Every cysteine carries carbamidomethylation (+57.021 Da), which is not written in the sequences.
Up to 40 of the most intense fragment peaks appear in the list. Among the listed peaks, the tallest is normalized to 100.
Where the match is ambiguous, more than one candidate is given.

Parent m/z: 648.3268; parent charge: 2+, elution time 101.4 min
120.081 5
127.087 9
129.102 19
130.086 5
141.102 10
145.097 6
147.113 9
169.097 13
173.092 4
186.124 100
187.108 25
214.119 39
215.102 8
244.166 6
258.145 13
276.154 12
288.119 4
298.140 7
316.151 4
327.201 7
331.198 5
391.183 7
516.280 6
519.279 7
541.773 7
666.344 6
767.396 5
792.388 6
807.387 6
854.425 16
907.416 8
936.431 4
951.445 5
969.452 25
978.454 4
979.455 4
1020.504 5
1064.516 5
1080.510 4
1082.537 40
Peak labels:
y1 +K 147.113
y2 +E 276.154
y3 +D 391.183
y4 +K 519.279
y5 +F 666.344
y6 +T 767.396
y7 +S 854.425
y8 +D 969.452
y9 +L 1082.537
y9²⁺ 541.773
b2 +NV 214.119
b3 +L 327.201
b9 1020.504
y1-H2O 129.102
y1-NH3 130.086
y2-H2O 258.145
y8-H2O 951.445
a2 186.124
internal LDS-H2O 298.140
internal LDS 316.151
Imm-F 120.081
Match: NVLDSTFKDEK
P(correct): 0.99
Alternative assignments: none close
Monoisotopic mass: 1294.6405 Da; Species: Homo sapiens; Measured neutral mass: 1294.639 Da

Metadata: This sample is of Homo sapiens origin. The sample was digested using trypsin. For these spectra the fragmentation method was HCD.